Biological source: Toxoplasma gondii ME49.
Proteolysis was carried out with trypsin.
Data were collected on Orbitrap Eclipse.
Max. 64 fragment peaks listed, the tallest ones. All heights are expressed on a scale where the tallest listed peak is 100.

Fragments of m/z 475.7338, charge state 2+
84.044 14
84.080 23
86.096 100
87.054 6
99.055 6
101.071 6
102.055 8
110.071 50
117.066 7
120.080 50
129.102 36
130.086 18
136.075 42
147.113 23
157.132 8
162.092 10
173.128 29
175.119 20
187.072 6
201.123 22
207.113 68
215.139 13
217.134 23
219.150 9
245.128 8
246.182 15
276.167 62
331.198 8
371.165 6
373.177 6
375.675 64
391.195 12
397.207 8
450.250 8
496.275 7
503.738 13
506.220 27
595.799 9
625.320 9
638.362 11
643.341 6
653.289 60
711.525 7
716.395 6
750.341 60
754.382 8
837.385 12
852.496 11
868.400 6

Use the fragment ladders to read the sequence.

Precursor m/z 475.7338, charge 2+, neutral mass 949.453 Da.

y ions read from the C-terminal end; the starting point is water plus a proton (19.018):
y1 175.119: +156.101 = R
y2 276.167: +101.048 = T
y3 391.195: +115.028 = D
y4 506.220: +115.025 = D
y5 653.289: +147.069 = F
y6 750.341: +97.052 = P
y7 837.385: +87.044 = S
From the final y ion to the whole peptide (MH+): 113.08 = L/I

The matching sequence is LSPFDDTR, which has a calculated mass of 949.451 Da. The mass differences alone cannot distinguish L from I.

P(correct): 99%
Ion assignments: 86.096 = imm(L/I), 120.080 = imm(F), 173.128 = a2, 175.119 = y1, 201.123 = b2, 217.134 = int PF-CO, 245.128 = int PF, 276.167 = y2, 375.675 = y6^2, 391.195 = y3, 506.220 = y4, 653.289 = y5, 750.341 = y6, 837.385 = y7